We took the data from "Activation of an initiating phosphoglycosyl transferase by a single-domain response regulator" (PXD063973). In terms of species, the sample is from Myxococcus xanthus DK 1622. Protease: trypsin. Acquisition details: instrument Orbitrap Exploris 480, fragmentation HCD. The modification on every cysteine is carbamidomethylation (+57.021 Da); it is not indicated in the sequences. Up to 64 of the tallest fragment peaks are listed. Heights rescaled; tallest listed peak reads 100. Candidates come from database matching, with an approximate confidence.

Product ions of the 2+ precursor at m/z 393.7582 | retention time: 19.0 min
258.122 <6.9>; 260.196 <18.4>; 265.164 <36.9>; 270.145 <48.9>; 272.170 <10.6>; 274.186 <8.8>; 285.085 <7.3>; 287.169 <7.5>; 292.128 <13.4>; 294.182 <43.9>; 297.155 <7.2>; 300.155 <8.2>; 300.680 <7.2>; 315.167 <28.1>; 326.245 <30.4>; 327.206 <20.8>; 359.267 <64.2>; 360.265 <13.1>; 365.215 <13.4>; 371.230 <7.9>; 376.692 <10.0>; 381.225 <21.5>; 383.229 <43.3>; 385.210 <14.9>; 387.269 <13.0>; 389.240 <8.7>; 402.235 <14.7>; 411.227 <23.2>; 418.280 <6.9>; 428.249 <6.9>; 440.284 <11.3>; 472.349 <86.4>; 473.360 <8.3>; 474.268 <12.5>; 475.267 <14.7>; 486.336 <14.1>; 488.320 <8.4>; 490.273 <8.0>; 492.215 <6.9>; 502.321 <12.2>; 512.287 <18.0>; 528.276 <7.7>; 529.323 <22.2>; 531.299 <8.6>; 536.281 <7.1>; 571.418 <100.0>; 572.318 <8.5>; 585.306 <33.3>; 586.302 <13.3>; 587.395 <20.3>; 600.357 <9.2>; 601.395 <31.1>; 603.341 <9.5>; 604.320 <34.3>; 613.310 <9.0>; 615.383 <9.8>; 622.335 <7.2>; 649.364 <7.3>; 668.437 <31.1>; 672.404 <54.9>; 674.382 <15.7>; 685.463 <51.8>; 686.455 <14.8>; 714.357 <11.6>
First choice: TNVLIVK, probability 85%
PTMs: none | Molecular formula: C36H67N9O10 | Theoretical neutral mass: 785.5011 Da | Matched intensity: 36% | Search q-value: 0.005 | From protein: Type IV pilus secretin PilQ (pilQ, Q1D0B4) | Position in protein: 610-616 | Organism: Myxococcus xanthus | Measured neutral mass: 785.502 Da | Order not fixed by the main ion series: I5-K7
Interpreted peaks: {"a3": 287.169, "b3-H2O": 297.155, "b3": 315.167, "internal VLI": 326.245, "internal NVL": 327.206, "y3": 359.267, "b4-NH3": 411.227, "b4": 428.249, "internal NVLI": 440.284, "y4": 472.349, "y5": 571.418, "y6-NH3": 668.437, "y6": 685.463}